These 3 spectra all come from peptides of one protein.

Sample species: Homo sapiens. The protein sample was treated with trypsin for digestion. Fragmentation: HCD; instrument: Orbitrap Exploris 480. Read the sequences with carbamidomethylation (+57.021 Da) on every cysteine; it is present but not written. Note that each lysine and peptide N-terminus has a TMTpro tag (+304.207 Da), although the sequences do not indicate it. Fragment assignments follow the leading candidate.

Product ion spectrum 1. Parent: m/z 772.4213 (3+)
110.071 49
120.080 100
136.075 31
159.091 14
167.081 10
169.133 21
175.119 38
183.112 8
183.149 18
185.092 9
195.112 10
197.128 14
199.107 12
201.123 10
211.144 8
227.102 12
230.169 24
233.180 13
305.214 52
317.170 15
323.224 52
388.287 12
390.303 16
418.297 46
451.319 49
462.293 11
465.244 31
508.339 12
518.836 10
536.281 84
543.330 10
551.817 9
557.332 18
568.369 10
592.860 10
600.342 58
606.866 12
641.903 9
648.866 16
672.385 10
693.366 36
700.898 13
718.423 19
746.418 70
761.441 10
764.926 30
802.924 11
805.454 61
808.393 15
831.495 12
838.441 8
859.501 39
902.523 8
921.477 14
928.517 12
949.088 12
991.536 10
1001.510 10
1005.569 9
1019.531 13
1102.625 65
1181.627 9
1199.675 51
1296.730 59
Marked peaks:
175.12,y1 +R
805.45,y7
1005.57,y9 +SI
1102.63,y10 +P
551.82,y10²⁺
1199.68,y11 +P
600.34,y11²⁺
1296.73,y12 +P
648.87,y12²⁺
465.24,b1 +C
536.28,b2 +A
746.42,b4 +PI
859.50,b5 +I
1019.53,b6 +C
718.42,a4
991.54,a6
167.08,internal PS-H2O
183.11,internal SI-H2O
183.15,internal PI-CO
185.09,internal PS
195.11,internal PP
199.11,internal PT
201.12,internal SI
211.14,internal PI
120.08,immonium F
305.21,intact tag
Matches:
* CAPIICPPPSIPTFATLR	99%

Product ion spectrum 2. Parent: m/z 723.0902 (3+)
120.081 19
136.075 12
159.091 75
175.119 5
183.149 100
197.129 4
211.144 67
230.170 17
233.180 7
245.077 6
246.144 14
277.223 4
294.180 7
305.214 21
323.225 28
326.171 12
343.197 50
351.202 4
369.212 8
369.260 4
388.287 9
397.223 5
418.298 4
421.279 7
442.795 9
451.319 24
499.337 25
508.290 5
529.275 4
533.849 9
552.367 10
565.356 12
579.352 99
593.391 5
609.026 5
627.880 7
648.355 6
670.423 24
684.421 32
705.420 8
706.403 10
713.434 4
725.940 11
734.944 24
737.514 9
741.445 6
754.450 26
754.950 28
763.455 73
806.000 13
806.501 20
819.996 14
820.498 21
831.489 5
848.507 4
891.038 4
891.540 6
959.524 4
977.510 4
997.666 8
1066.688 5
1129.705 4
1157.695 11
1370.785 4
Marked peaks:
246.14,y2 +IN
343.20,y3 +P
529.28,y4 +W
737.51,b1 +K
369.26,b1²⁺
442.80,b2²⁺ +F
997.67,b3 +I
499.34,b3²⁺
1157.70,b4 +C
579.35,b4²⁺
627.88,b5²⁺ +P
684.42,b6²⁺ +L
734.94,b7²⁺ +T
763.46,b8²⁺ +G
820.00,b9²⁺ +L
326.17,y3-NH3
725.94,b7-H2O²⁺
754.45,b8-H2O²⁺
1129.71,a4
183.15,internal PL-CO
211.14,internal PL
369.21,internal PLTG
397.22,internal LWP
120.08,immonium F
159.09,immonium W
305.21,intact tag
754.95,b8-H2O²⁺ iso1
820.50,b9²⁺ iso1
Matches:
* KFICPLTGLWPIN	99%

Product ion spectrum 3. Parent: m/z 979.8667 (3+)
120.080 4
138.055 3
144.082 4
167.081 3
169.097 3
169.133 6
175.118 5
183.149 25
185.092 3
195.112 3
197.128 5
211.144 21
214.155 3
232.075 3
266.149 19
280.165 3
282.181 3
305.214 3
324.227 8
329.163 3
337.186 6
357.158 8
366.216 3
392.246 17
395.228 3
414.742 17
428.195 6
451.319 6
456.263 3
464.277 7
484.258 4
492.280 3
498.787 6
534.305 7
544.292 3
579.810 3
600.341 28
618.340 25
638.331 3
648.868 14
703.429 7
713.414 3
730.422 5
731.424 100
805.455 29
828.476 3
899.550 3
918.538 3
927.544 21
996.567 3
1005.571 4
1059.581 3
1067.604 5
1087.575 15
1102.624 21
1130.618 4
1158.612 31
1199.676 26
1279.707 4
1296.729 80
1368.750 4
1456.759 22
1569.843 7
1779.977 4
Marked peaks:
175.12,y1 +R
805.46,y7
918.54,y8 +I
1005.57,y9 +S
1102.62,y10 +P
1199.68,y11 +P
600.34,y11²⁺
1296.73,y12 +P
648.87,y12²⁺
1456.76,y13 +C
1569.84,y14 +I
1779.98,y16 +PI
392.25,b1 +S
618.34,b3 +PE
731.42,b4 +L
828.48,b5 +P
927.54,b6 +V
1087.58,b7 +C
1158.61,b8 +A
1368.75,b10 +PI
1279.71,y12-NH3
713.41,b4-H2O
703.43,a4
899.55,a6
1059.58,a7
1130.62,a8
167.08,internal PS-H2O
169.10,internal AP
169.13,internal PV-CO
183.15,internal LP-CO
185.09,internal PS
195.11,internal PP
197.13,internal PV
211.14,internal LP
232.08,internal CA
282.18,internal API
324.23,internal PII
357.16,internal PVC
395.23,internal PPSI
428.20,internal PVCA
484.26,internal PIIC
492.28,internal PPPSI
638.33,internal PVCAPI
120.08,immonium F
305.21,intact tag
Matches:
* SPELPVCAPIICPPPSIPTFATLR	99%

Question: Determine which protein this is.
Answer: Beta-2-glycoprotein 1 (APOH, P02749).

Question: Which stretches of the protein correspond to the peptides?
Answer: KFICPLTGLWPIN (63-75), SPELPVCAPIICPPPSIPTFATLR (131-154), CAPIICPPPSIPTFATLR (137-154).

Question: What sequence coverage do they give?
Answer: Coverage = 37/345 residues = 11%.